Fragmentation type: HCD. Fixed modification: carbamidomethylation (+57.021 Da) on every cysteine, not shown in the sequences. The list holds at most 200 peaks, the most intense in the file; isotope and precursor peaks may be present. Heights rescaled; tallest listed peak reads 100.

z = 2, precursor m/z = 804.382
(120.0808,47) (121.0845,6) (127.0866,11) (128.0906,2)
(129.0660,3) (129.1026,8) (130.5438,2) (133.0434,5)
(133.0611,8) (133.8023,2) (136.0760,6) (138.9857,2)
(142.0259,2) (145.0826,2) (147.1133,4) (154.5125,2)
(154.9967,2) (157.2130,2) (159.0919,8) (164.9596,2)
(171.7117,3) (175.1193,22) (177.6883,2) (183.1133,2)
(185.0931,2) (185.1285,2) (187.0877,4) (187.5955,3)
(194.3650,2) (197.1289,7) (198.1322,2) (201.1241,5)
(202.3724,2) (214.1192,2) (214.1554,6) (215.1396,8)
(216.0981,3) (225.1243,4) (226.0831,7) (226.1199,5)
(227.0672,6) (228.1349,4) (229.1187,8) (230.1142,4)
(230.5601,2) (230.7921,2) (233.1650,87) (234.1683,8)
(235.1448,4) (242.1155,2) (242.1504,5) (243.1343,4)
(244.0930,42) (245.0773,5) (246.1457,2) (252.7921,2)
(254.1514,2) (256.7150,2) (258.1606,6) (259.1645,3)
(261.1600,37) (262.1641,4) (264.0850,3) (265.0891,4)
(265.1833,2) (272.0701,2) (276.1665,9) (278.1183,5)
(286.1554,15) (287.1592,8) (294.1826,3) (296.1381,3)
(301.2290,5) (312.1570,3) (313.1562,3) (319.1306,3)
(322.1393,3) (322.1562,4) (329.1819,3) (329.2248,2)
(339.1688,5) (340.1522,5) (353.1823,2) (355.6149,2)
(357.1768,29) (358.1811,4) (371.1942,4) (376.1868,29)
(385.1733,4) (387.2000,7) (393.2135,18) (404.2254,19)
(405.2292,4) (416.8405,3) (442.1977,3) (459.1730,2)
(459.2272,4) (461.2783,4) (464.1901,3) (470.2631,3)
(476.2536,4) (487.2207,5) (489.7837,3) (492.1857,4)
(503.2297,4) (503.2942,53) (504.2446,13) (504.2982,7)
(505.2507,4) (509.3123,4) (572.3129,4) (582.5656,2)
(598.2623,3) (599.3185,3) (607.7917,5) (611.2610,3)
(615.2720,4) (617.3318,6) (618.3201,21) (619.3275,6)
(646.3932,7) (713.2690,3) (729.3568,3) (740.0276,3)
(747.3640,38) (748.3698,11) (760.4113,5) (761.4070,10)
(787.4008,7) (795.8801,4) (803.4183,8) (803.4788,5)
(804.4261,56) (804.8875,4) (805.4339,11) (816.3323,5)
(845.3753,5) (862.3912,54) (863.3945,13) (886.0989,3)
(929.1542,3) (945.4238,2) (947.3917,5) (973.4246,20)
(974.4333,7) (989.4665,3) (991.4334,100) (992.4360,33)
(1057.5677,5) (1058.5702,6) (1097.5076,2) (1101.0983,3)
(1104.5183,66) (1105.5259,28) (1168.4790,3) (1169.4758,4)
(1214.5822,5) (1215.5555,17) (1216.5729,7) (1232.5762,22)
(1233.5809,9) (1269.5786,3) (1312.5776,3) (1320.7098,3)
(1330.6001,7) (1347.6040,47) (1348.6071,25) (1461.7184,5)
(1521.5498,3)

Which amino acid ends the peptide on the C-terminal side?
Arginine, symbol R.

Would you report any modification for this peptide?
No.

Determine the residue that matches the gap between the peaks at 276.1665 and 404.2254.
Spacing 128.0589 -> glutamine (Q), residue mass 128.0586.

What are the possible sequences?
FLDQLEDEDVQTR
Chance of being right: 99%
Other candidates: -

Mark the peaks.
175.1193 (y1 +R), 276.1665 (y2 +T), 404.2254 (y3 +Q), 503.2942 (y4 +V), 618.3201 (y5 +D), 747.3640 (y6 +E), 862.3912 (y7 +D), 991.4334 (y8 +E), 1104.5183 (y9 +L), 1232.5762 (y10 +Q), 1347.6040 (y11 +D), 261.1600 (b2 +FL), 376.1868 (b3 +D), 504.2446 (b4 +Q), 617.3318 (b5 +L), 387.2000 (y3-NH3), 1215.5555 (y10-NH3), 607.7917 (y10-H2O²⁺), 487.2207 (b4-NH3), 599.3185 (b5-H2O), 973.4246 (b8-NH3), 233.1650 (a2), 476.2536 (a4), 201.1241 (LD-CO internal), 214.1554 (QL-CO internal), 215.1396 (LE-CO internal), 216.0981 (DQ-CO internal), 225.1243 (LE-H2O internal), 227.0672 (ED-H2O internal), 228.1349 (VQ internal), 229.1187 (LD internal), 230.1142 (QT internal), 242.1504 (QL internal), 243.1343 (LE internal), 244.0930 (DQ internal), 245.0773 (ED internal), 329.1819 (VQT internal), 353.1823 (QLE-H2O internal), 357.1768 (LDQ internal), 371.1942 (QLE internal), 459.1730 (DEDV internal), 470.2631 (LDQL internal), 120.0808 (imm F), 121.0845 (imm F+i), 234.1683 (a2+i), 262.1641 (b2+i), 358.1811 (LDQ internal+i), 405.2292 (y3+i), 504.2982 (y4+i), 505.2507 (b4+i), 619.3275 (y5+i), 748.3698 (y6+i), 863.3945 (y7+i), 974.4333 (b8-NH3+i), 992.4360 (y8+i), 1105.5259 (y9+i), 1233.5809 (y10+i), 1348.6071 (y11+i)

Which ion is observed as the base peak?
At m/z 991.4334: y8, corresponding to the last 8 residues (EDEDVQTR), charge 1+.